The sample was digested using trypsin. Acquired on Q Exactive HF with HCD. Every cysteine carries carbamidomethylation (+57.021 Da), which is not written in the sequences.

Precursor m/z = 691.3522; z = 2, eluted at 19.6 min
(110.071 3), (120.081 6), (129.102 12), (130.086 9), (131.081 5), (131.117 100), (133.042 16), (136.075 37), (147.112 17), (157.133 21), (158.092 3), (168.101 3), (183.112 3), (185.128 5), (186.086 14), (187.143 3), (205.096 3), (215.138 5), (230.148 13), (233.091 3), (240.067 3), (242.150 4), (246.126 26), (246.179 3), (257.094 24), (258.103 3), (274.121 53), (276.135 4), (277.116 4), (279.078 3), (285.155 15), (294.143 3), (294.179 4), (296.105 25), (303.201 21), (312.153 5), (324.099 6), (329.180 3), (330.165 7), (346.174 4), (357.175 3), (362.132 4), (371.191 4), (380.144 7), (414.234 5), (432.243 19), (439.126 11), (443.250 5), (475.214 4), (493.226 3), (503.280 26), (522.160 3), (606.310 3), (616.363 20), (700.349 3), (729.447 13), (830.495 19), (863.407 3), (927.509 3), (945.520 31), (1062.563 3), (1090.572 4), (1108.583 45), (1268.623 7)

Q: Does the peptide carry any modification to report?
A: Modifications to report: none.

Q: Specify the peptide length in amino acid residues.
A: 12 residues in total.

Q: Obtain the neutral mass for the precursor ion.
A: Using (m/z − 1.00728) × 2, the mass is 1380.690 Da.

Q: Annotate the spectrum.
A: 147.112 is y1; 246.179 is y2; 303.201 is y3; 432.243 is y4; 503.280 is y5; 616.363 is y6; 729.447 is y7; 830.495 is y8; 945.520 is y9; 1108.583 is y10; 1268.623 is y11; 274.121 is b2; 129.102 is y1-18; 130.086 is y1-17; 414.234 is y4-18; 927.509 is y9-18; 1090.572 is y10-18; 246.126 is a2; 157.133 is int(LA-28); 185.128 is int(LA); 187.143 is int(TL-28); 215.138 is int(TL); 296.105 is int(CY-28); 312.153 is int(DTL-18); 324.099 is int(CY); 330.165 is int(DTL); 357.175 is int(AEGV); 362.132 is int(YDT-18); 371.191 is int(LAEG); 380.144 is int(YDT); 439.126 is int(CYD); 443.250 is int(DTLL); 493.226 is int(YDTL); 133.042 is immonium C(cam); 136.075 is immonium Y

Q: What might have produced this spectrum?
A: LCYDTLLAEGVK, 0.99

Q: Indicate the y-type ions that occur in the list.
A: y1, y2, y3, y4, y5, y6, y7, y8, y9, y10 and y11.

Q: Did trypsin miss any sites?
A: It has none.

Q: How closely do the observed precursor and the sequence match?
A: The theoretical value, m/z 691.3552, yields a relative error of -4.4 ppm.

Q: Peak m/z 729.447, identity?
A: Peak m/z 729.447 -> y7: the last 7 residues (LLAEGVK), charge 1+.